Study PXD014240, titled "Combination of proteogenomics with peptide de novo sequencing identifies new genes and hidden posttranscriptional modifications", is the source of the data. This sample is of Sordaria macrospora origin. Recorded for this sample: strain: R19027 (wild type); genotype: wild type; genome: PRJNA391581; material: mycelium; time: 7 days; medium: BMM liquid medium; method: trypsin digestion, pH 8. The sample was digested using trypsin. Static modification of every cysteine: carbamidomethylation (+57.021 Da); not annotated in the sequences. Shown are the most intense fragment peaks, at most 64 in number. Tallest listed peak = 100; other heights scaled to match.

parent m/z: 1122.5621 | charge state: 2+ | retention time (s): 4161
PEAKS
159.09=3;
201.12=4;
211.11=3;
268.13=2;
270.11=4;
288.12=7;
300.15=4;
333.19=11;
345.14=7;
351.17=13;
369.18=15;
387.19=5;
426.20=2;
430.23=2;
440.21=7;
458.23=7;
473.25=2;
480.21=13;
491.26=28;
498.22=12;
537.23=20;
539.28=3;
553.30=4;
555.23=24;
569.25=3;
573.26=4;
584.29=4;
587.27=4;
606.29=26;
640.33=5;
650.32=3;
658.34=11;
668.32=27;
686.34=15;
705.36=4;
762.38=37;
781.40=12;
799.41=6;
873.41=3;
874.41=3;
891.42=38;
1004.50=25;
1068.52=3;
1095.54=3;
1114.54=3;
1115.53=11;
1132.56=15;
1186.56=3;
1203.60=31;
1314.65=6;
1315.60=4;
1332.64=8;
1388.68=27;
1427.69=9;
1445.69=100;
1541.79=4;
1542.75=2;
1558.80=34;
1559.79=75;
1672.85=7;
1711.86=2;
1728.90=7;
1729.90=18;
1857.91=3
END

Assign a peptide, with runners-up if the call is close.
EVGTEGILGGQAQIEGVDGTWK [0.99]

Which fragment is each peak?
{"159.09": "immonium W", "201.12": "a2+", "211.11": "b2-H2O+", "268.13": "b3-H2O+", "270.11": "GTE-H2O internal", "288.12": "GTE internal", "300.15": "EGI internal", "333.19": "y2+", "345.14": "GTEG internal", "369.18": "b4-H2O+", "387.19": "b4+", "473.25": "y4-H2O+", "491.26": "y4+", "498.22": "b5-H2O+", "555.23": "b6-H2O+", "573.26": "b6+", "606.29": "y5+", "658.34": "a7+", "668.32": "b7-H2O+", "686.34": "b7+", "705.36": "y6+", "762.38": "y7+", "781.40": "b8-H2O+", "799.41": "b8+", "873.41": "y8-H2O+", "874.41": "y8-NH3+", "891.42": "y8+", "1004.50": "y9+", "1095.54": "b12-NH3+", "1114.54": "y10-H2O+", "1115.53": "y10-NH3+", "1132.56": "y10+", "1186.56": "y11-NH3+", "1203.60": "y11+", "1314.65": "y12-NH3+", "1388.68": "y13+", "1427.69": "y14-H2O+", "1445.69": "y14+", "1558.80": "y15+", "1711.86": "y17-NH3+", "1728.90": "y17+", "1857.91": "y18+"}